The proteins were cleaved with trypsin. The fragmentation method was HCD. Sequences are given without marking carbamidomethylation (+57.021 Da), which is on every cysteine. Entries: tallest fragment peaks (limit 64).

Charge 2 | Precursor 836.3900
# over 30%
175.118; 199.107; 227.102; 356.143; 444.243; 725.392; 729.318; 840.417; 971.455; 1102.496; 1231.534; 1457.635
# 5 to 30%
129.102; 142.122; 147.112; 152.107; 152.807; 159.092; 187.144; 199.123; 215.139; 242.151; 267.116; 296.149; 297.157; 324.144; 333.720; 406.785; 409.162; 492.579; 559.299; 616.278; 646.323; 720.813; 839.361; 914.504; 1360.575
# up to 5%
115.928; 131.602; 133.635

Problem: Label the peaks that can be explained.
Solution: 175.118: y1; 187.144: a2; 199.107: int TP; 215.139: b2; 227.102: int PE; 356.143: int PEE; 616.278: y10++; 720.813: y12-NH3++; 725.392: y6; 729.318: y12++; 840.417: y7; 971.455: y8; 1102.496: y9; 1231.534: y10; 1360.575: y11; 1457.635: y12

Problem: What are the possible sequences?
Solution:
1. LTPEEMMDSSTFKR (99%)

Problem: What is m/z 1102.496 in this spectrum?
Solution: At m/z 1102.496: y9, corresponding to the last 9 residues (MMDSSTFKR), charge 1+.

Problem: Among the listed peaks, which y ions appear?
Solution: y1, y6, y7, y8, y9, y10, y11 and y12.

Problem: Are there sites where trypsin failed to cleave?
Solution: No cut occurred after K13, so the count is 1.